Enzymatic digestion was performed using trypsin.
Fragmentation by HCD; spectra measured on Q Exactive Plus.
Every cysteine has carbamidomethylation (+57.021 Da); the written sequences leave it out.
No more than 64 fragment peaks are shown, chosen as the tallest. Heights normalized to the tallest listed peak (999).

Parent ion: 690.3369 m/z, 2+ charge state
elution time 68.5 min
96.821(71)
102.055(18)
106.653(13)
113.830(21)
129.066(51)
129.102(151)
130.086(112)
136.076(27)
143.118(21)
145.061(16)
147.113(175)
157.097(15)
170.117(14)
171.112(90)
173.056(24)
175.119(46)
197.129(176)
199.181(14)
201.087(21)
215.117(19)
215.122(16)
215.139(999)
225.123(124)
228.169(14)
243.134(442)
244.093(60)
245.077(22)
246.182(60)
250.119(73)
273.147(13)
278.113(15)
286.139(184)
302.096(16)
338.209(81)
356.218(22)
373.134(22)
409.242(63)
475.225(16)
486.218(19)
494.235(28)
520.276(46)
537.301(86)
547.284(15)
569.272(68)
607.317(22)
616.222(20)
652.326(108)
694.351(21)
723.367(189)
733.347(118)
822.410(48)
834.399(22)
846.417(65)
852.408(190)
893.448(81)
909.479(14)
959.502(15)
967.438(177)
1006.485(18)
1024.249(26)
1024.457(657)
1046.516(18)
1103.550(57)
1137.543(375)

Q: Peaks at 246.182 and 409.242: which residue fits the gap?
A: The interval measures 163.060 and matches tyrosine (Y), residue mass 163.063.

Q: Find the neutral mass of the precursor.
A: 1378.659 Da; that is (m/z − 1.00728) times 2.

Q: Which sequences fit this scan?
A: EILGDEADQYVK
Confidence: almost certain, 99%
Competing matches: none found

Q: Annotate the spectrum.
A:
y(1)	147.11
y(2)	246.18
y(3)	409.24
y(4)	537.30
y(5)	652.33
y(6)	723.37
y(7)	852.41
y(8)	967.44
y(9)	1024.46
y(10)	1137.54
y(10)^2+	569.27
b(2)	243.13
b(3)	356.22
y(1)-18	129.10
y(1)-17	130.09
y(2)-18	228.17
y(4)-17	520.28
y(7)-18	834.40
b(2)-18	225.12
b(3)-18	338.21
a(1)	102.06
a(2)	215.14
internal-LG-28	143.12
internal-GD-28	145.06
internal-LG	171.11
internal-GD	173.06
internal-EA	201.09
internal-DQ	244.09
internal-DE	245.08
internal-LGD	286.14
internal-GDE	302.10
internal-GDEA	373.13
imm. Y	136.08

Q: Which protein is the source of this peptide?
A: Isoleucine--tRNA ligase (ileS, Q8XA49), residues 515 to 526.